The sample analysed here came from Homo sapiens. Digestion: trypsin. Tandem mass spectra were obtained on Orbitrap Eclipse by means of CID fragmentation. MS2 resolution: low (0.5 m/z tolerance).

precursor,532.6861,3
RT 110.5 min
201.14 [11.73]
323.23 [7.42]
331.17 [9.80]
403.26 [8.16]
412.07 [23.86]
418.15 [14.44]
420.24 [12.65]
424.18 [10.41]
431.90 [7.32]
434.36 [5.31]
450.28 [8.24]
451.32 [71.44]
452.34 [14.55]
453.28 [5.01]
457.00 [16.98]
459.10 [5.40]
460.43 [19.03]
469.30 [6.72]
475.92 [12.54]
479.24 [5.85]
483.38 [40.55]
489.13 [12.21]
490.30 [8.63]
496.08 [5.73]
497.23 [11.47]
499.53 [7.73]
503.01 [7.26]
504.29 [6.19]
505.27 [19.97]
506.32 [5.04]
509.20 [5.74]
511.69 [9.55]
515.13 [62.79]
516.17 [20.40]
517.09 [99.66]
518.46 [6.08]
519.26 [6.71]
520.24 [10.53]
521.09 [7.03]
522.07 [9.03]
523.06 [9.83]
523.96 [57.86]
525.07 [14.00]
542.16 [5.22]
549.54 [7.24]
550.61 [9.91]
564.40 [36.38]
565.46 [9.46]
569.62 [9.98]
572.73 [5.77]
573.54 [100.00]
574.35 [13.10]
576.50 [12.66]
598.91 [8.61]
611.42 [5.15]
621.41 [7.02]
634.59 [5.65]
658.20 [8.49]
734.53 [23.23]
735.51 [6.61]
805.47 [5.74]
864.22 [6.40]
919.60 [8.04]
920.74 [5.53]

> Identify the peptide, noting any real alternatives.
[TMTpro]-MLSLLGILK[TMTpro], 0.99

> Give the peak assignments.
y1 +K[TMTpro]	451.32
y2 +L	564.40
y4 +GI	734.53
y5(2+) +L	424.18
b5(2+)	431.90
b6 +G	919.60
b6(2+)	460.43
b7(2+) +I	517.09
b8(2+) +L	573.54
y1-NH3	434.36
y1 13C	452.34
y2 13C	565.46
y4 13C	735.51
b6 13C	920.74

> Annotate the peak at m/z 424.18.
m/z 424.18 represents y5(2+), namely the last 5 residues (LGILK), charge 2+.

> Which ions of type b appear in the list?
b5, b6, b7 and b8.

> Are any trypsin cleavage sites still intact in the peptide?
Count: 0.